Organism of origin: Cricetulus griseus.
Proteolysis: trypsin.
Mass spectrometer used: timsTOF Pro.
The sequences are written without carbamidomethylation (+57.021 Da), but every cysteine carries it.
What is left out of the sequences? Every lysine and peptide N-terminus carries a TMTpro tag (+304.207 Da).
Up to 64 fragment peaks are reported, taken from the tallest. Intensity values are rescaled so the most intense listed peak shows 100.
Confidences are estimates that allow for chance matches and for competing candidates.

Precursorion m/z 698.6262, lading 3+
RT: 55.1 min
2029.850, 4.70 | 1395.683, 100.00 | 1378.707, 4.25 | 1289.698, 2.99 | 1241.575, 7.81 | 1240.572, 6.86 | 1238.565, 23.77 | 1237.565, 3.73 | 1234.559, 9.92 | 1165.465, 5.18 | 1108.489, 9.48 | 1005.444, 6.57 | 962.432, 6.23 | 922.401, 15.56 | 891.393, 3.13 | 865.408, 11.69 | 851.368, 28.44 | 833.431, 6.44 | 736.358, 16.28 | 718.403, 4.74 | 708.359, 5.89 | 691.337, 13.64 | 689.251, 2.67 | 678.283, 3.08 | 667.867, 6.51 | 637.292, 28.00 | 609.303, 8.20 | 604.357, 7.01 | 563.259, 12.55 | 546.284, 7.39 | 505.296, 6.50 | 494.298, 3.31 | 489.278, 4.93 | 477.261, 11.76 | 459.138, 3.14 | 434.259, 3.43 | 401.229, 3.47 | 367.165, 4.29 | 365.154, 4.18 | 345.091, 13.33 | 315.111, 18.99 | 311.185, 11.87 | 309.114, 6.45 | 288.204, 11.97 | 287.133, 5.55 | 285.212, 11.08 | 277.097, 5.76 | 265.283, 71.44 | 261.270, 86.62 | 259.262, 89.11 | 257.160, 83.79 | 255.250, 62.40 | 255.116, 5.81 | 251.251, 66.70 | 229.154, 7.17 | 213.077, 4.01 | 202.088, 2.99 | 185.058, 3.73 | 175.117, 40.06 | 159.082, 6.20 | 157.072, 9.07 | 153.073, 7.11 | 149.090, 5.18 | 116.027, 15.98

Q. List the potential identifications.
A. GDCVECM[Oxidation]ACSDNTVR (confident, 99%)

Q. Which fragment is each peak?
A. y1 at 175.12, y4 at 489.28, y6 at 691.34, y7 at 851.37, y8 at 922.40, b2 at 477.26, b3 at 637.29, b4 at 736.36, b5 at 865.41, y2-NH3 at 257.16, y9-CH4SO at 1005.44, y10-CH4SO at 1165.47, a3 at 609.30
Probable second peptide in the scan: EAVNDCDIR, charge 2, m/z 698.34; its peaks: y2 at 288.20, b2 at 505.30, y4 at 563.26, b3 at 604.36, y5 at 678.28, b4 at 718.40, b5 at 833.43, y7 at 891.39, y8 at 962.43, b7 at 1108.49